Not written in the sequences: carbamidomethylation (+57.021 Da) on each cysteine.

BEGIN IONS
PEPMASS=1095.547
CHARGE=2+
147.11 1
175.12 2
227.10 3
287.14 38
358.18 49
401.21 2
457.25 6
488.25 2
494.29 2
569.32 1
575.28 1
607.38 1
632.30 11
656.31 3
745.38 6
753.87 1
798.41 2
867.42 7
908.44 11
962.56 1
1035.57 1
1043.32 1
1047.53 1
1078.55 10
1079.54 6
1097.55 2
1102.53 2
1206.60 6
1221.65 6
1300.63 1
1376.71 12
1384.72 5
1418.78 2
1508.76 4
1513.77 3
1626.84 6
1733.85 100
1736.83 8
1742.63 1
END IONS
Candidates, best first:
#1 [+42.0106]-MLAVPEMGLQGLYIGSSPER - high
Modifications: acetylation on the N-terminus | Intensity explained: 81% | Cleavages seen: 13 of 19 | Measured neutral mass: 2189.079 Da
Annotated peaks: {"175.12": "y1", "227.10": "int PE", "287.14": "b2", "358.18": "b3", "401.21": "y3", "457.25": "b4", "488.25": "y4", "575.28": "y5", "632.30": "y6", "656.31": "int PEMGLQ", "745.38": "y7", "867.42": "y16 2+", "908.44": "y8", "1078.55": "y10", "1206.60": "y11", "1376.71": "y13", "1733.85": "y16"}

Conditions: The sample material stems from Homo sapiens. Observational proteomic study comparing podocyte proteins in laser-microdissected glomeruli from kidney biopsies of adults with minimal change disease and primary focal segmental glomerulosclerosis against membranous nephropathy (proteinuric control) and time-zero kidney transplant biopsies (nonproteinuric control). Each case was processed and analysed separately by label-free LC-MS/MS. Experimental condition: material: kidney glomeruli (laser-microdissected, FFPE biopsy); clinical group: minimal change disease. Proteins were proteolysed with trypsin. The mass spectrometer used for acquisition was Q Exactive.